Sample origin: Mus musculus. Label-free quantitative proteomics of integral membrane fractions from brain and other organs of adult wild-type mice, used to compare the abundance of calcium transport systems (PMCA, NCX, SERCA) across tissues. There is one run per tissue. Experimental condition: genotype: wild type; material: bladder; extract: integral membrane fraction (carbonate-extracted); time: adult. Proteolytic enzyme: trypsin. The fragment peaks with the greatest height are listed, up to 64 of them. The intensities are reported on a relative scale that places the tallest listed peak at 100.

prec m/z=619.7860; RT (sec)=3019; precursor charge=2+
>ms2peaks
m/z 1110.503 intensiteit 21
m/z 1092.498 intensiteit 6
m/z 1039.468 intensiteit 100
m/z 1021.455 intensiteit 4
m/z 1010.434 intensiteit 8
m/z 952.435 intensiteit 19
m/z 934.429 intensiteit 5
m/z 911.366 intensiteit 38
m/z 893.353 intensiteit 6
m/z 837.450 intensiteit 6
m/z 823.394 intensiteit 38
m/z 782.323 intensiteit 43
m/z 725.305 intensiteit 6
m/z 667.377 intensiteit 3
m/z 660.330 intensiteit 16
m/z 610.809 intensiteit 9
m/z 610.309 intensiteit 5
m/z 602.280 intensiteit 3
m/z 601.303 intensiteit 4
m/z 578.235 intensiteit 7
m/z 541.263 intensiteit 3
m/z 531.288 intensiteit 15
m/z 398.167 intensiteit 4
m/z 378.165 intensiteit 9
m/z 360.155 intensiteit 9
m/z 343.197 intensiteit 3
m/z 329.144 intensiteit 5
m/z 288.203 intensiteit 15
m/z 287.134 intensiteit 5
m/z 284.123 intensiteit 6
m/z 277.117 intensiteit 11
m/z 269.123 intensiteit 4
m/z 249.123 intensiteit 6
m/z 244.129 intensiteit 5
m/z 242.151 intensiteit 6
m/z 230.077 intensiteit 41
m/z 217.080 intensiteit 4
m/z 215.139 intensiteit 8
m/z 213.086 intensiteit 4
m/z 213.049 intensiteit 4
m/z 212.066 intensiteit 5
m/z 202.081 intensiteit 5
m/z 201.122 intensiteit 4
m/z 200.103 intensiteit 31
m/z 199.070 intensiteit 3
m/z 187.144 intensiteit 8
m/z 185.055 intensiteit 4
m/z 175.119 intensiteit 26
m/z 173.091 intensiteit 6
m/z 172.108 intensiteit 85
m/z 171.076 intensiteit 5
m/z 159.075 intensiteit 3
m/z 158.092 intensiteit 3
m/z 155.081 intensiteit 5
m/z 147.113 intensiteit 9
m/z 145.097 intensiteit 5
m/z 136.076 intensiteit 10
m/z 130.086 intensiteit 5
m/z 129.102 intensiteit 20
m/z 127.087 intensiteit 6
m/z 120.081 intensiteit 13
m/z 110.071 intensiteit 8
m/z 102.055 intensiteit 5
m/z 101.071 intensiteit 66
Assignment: [Carbamidomethyl]-AASEYENEIR (80%)
Marked peaks: 175.12 y_1 | 288.20 y_2 | 531.29 y_4 | 660.33 y_5 | 823.39 y_6 | 952.44 y_7 | 1039.47 y_8 | 1110.50 y_9 | 200.10 b_2 | 287.13 b_3 | 158.09 y_1-NH3 | 934.43 y_7-H2O | 1021.46 y_8-H2O | 1092.50 y_9-H2O | 269.12 b_3-H2O | 398.17 b_4-H2O | 101.07 a_1 | 172.11 a_2 | 159.08 int AS | 199.07 int SE-H2O | 217.08 int SE | 102.06 imm E | 136.08 imm Y